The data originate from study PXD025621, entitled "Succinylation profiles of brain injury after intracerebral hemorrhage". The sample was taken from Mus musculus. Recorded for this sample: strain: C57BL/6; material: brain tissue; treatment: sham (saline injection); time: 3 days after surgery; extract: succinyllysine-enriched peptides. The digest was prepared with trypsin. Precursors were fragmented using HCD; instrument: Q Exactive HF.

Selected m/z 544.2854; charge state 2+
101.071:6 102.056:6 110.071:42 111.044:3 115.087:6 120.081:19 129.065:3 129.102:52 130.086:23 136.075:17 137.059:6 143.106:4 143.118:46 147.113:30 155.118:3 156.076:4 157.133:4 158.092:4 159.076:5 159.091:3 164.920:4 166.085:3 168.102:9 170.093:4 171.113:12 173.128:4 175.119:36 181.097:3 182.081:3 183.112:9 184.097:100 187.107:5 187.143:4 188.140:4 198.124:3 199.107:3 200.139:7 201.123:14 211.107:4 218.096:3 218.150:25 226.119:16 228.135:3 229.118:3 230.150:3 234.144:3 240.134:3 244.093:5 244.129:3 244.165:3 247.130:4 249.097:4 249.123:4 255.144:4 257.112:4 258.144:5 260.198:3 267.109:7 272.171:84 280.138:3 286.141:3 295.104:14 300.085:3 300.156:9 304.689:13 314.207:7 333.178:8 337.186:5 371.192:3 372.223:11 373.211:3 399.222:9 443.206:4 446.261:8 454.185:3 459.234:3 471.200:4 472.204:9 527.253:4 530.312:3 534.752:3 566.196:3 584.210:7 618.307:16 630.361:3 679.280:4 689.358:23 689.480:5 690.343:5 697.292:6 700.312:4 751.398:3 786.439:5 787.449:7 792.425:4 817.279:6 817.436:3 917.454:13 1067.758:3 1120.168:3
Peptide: AVK[Succinyl]AGDIDAK, 99%
Elemental formula: C46H78N12O18; Calculated monoisotopic mass: 1086.5557 Da; Precursor error: +0.5 ppm; Cleavages seen: 7 of 9; From protein: Neurochondrin (Ncdn, Q9Z0E0); Position in protein: 62-71
Assigned peaks: 147.113 (y1); 218.150 (y2); 333.178 (y3); 446.261 (y4); 618.307 (y6); 689.358 (y7); 917.454 (y8); 459.234 (y8(2+)); 171.113 (b2); 399.222 (b3); 129.102 (y1-H2O); 130.086 (y1-NH3); 200.139 (y2-H2O); 201.123 (y2-NH3); 255.144 (b5-H2O(2+)); 143.118 (a2); 244.093 (AGD internal); 286.141 (GDI internal); 300.156 (IDA internal); 472.204 (K[Succinyl]AGD internal)